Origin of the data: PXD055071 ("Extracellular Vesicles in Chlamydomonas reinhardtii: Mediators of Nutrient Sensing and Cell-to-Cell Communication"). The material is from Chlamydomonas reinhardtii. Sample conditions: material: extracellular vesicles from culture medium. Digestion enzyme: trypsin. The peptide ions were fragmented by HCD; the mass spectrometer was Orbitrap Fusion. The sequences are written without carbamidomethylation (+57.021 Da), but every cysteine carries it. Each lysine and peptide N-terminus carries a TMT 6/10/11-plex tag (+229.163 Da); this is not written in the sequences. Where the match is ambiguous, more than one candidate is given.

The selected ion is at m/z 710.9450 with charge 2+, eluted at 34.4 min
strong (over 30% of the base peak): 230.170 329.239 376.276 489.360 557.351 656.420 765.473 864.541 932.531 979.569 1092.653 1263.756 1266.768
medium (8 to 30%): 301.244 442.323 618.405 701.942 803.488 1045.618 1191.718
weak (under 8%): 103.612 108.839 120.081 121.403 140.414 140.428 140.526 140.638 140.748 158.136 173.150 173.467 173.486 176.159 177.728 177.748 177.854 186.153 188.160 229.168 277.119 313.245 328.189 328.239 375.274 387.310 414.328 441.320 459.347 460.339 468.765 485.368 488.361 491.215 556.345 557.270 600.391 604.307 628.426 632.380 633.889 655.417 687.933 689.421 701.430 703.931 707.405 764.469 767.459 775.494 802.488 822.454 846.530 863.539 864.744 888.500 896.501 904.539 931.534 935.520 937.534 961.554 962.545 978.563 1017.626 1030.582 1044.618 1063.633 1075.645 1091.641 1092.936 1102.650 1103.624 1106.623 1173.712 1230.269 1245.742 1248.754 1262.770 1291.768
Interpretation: VLDVFEIK
Estimated confidence: 99%
Molecular formula: C62[13C]8H115N11[15N]2O17
Mass error: +0.8 ppm
Share of listed intensity explained: 72%
Cleavages seen: 7 of 7
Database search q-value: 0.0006
Protein: Dynamin-related GTPase (CHLRE_05g245950v5, A0A2K3DS62)
Residues: 362-369
Species: Chlamydomonas reinhardtii
Ions assigned:
- 120.081: Imm-F
- 230.170: whole tag
- 277.119: FE internal
- 301.244: a1
- 328.189: LDV internal
- 329.239: b1
- 376.276: y1
- 414.328: a2
- 442.323: b2
- 489.360: y2
- 491.215: DVFE internal
- 557.351: b3
- 600.391: y3-H2O
- 618.405: y3
- 628.426: a4
- 656.420: b4
- 701.942: parent-H2O^2
- 765.473: y4
- 775.494: a5
- 803.488: b5
- 846.530: y5-H2O
- 864.541: y5
- 904.539: a6
- 932.531: b6
- 961.554: y6-H2O
- 962.545: y6-NH3
- 979.569: y6
- 1017.626: a7
- 1045.618: b7
- 1092.653: y7